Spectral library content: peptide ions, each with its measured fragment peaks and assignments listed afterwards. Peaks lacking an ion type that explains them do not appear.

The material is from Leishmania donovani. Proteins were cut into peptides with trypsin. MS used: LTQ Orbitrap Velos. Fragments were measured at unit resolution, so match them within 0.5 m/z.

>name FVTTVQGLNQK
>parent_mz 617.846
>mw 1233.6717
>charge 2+
m/e,Relative intensity %,Annotation
219.01,22,a2
247.02,19,b2
348.17,10,b3
389.19,70,y3
431.20,13,b4-H2O
444.18,16,y8²⁺
449.27,9,b4
502.35,12,y4
530.31,44,b5-H2O
548.22,21,b5
559.24,89,y5
658.34,15,b6-H2O
676.32,12,b6
687.33,100,y6
786.38,23,y7
828.43,10,b8-H2O
846.55,14,b8
887.55,19,y8
988.43,87,y9
$$$$
Probability: 0.99

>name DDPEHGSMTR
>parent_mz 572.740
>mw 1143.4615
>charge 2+
m/e,Relative intensity %,Annotation
175.03,21,y1
328.15,23,b3
457.92,41,y8²⁺
494.26,53,y4
551.31,75,y5
594.28,46,b5
688.42,100,y6
817.34,39,y7
869.37,22,b8
$$$$
Probability: 0.99

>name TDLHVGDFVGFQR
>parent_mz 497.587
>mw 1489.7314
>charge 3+
m/e,Relative intensity %,Annotation
174.98,2,y1
199.02,9,b2-H2O
216.99,3,b2
303.11,8,y2
439.19,2,a4
450.18,19,y3
507.19,100,y4
521.29,2,b10²⁺
566.20,2,b5
606.34,7,y5
738.26,4,b7
850.31,2,y7-H2O
885.34,20,b8
$$$$
Probability: 0.99